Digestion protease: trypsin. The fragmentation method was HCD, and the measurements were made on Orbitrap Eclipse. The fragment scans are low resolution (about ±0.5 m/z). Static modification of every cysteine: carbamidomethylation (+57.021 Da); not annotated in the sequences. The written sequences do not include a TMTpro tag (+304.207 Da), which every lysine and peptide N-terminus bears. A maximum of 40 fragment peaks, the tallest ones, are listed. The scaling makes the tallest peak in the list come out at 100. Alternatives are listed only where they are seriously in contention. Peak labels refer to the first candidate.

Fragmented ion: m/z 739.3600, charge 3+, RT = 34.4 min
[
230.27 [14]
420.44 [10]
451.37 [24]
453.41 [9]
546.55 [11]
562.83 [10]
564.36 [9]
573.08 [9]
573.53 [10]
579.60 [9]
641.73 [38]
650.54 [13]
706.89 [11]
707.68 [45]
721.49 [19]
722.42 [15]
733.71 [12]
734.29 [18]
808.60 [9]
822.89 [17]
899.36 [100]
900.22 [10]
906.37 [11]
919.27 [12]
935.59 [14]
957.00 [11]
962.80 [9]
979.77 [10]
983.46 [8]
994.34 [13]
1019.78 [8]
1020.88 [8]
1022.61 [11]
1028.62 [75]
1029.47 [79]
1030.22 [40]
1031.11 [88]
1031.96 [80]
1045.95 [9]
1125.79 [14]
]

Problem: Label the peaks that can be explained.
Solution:
- 573.53: y5
- 453.41: y8++
- 641.73: y11++
- 899.36: y16++
- 420.44: b1
- 935.59: b6
- 546.55: b7++
- 822.89: b12++
- 906.37: b14++
- 957.00: b15++
- 733.71: precursor-H2O+++

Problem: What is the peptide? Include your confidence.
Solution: DSAQNDRYGFNAPATER
Estimated confidence: 0.99
Runners-up: none